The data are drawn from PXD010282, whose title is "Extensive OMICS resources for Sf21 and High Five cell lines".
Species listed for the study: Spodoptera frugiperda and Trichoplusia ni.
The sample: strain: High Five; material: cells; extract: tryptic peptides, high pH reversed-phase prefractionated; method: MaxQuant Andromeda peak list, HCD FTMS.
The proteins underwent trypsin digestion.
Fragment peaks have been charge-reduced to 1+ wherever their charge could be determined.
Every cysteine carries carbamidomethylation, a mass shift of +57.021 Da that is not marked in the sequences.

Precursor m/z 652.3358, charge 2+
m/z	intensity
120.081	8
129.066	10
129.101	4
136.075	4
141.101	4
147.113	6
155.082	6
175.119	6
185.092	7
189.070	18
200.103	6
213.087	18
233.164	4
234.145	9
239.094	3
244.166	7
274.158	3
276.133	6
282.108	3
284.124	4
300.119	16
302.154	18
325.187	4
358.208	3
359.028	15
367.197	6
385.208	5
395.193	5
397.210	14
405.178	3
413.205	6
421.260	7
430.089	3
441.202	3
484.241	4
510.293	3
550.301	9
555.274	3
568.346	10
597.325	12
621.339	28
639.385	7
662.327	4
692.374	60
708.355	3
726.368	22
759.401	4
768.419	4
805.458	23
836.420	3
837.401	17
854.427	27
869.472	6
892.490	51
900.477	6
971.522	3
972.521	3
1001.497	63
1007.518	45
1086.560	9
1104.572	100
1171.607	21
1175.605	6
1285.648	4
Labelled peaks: 175.119 [y1 +R], 421.260 [y3 +FV], 550.301 [y4 +E], 621.339 [y5 +A], 692.374 [y6 +A], 805.458 [y7 +L], 892.490 [y8 +S], 1007.518 [y9 +D], 1104.572 [y10 +P], 1175.605 [y11 +A], 129.066 [b2 +GA], 200.103 [b3 +A], 1086.560 [y10-18], 185.092 [int PD-28], 213.087 [int PD], 282.108 [int PDS-18], 284.124 [int APD], 300.119 [int PDS], 385.208 [int LAAE], 413.205 [int PDSL], 484.241 [int PDSLA], 120.081 [F immonium]
Peptide call: GAAPDSLAAEFVR
Assignment confidence: 99%
Molecular formula: C57H90N16O19 | Monoisotopic mass: 1302.6568 Da | Share of listed intensity explained: 54% | Backbone bonds with an ion: 10 of 12 | Protein's organism: Trichoplusia ni | Neutral mass: 1302.657 Da | Order taken from the database: G1-A2, F11-V12